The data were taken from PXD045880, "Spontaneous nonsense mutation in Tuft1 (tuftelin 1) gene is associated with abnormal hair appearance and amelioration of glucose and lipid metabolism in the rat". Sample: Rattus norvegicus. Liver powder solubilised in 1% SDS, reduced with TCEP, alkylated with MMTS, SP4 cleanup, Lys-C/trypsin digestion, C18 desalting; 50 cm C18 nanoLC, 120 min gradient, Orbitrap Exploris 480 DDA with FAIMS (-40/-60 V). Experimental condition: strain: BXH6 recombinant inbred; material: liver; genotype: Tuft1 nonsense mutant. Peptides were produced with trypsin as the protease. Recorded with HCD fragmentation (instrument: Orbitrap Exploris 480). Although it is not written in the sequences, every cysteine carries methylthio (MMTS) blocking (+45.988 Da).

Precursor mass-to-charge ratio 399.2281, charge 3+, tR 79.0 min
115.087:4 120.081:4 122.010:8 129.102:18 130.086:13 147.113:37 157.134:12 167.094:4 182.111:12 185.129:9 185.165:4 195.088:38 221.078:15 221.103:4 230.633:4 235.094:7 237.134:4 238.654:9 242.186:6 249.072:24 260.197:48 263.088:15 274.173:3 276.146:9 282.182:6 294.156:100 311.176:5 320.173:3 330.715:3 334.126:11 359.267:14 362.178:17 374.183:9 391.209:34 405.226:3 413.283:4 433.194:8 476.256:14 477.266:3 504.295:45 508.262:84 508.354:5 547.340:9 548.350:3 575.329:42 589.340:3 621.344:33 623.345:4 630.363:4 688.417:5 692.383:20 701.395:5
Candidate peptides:
- GHVPLALCVLK (99%)
Elemental formula: C54H94N14O12S2; Mass error: +0.6 ppm; Explained intensity: 83%; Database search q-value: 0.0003; From protein: Acyl-CoA synthetase short-chain family member 3, mitochondrial (Acss3, A0A0G2K047); Location: 591-601; Protein's organism: Rattus norvegicus; Neutral mass: 1194.662 Da
Identified fragments:
115.087 4 unassigned
120.081 4 unassigned
122.010 8 unassigned
129.102 18 y1-18
130.086 13 y1-17
147.113 37 y1
157.134 12 int LA-28
167.094 4 a2
182.111 12 unassigned
185.129 9 int LA
185.165 4 unassigned
195.088 38 b2
221.078 15 int CV-28
221.103 4 unassigned
230.633 4 unassigned
235.094 7 int LC-28
237.134 4 int HV
238.654 9 unassigned
242.186 6 y2-18
249.072 24 int CV
260.197 48 y2
263.088 15 int LC
274.173 3 unassigned
276.146 9 b3-18
282.182 6 int PLA
294.156 100 b3
311.176 5 y5(2+)
320.173 3 unassigned
330.715 3 unassigned
334.126 11 int ALC
359.267 14 y3
362.178 17 unassigned
374.183 9 unassigned
391.209 34 b4
405.226 3 unassigned
413.283 4 unassigned
433.194 8 int ALCV
476.256 14 unassigned
477.266 3 unassigned
504.295 45 b5
508.262 84 y4
508.354 5 unassigned
547.340 9 unassigned
548.350 3 unassigned
575.329 42 b6
589.340 3 unassigned
621.344 33 y5
623.345 4 unassigned
630.363 4 unassigned
688.417 5 b7
692.383 20 y6
701.395 5 unassigned